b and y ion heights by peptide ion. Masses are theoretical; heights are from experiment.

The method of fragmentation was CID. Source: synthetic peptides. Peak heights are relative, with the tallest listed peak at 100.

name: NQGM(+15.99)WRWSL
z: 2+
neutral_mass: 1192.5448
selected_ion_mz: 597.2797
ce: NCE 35
mz: [219.134, 243.109, 300.130, 395.177, 405.213, 447.166, 476.229, 488.216, 531.732, 540.258, 561.314, 633.245, 747.394, 789.346, 894.429, 951.451, 975.425, 1062.457]
intensity: [10, 26, 7, 3, 13, 19, 9, 20, 100, 16, 27, 6, 34, 28, 11, 91, 17, 2]
ann: ["y2+", "b2+", "b3+", "b6++", "y3+", "b4+", "y7++", "b7++", "b8++", "y8++", "y4+", "b5+", "y5+", "b6+", "y6+", "y7+", "b7+", "b8+"]

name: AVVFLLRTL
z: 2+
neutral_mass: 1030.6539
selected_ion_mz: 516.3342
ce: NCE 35
mz: [171.113, 233.150, 270.181, 381.747, 389.251, 400.263, 417.250, 431.281, 450.787, 480.816, 502.335, 530.334, 615.419, 643.418, 762.487, 799.519, 861.556, 900.567]
intensity: [14, 37, 22, 1, 57, 15, 20, 62, 43, 5, 100, 35, 48, 40, 79, 93, 38, 30]
ann: ["b2+", "y2+", "b3+", "y6++", "y3+", "b7++", "b4+", "y7++", "b8++", "y8++", "y4+", "b5+", "y5+", "b6+", "y6+", "b7+", "y7+", "b8+"]

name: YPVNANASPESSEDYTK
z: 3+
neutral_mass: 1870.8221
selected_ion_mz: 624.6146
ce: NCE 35
mz: [411.224, 415.182, 474.235, 526.251, 528.230, 545.272, 571.746, 607.265, 655.293, 659.315, 730.352, 742.325, 756.826, 817.384, 829.357, 958.400, 1043.479, 1055.453]
intensity: [2, 2, 1, 2, 100, 2, 5, 7, 5, 5, 23, 8, 1, 54, 15, 4, 4, 22]
ann: ["y3+", "y7++", "b4+", "y4+", "y9++", "b5+", "y10++", "y11++", "y5+", "b6+", "b7+", "y6+", "y14++", "b8+", "y7+", "y8+", "b10+", "y9+"]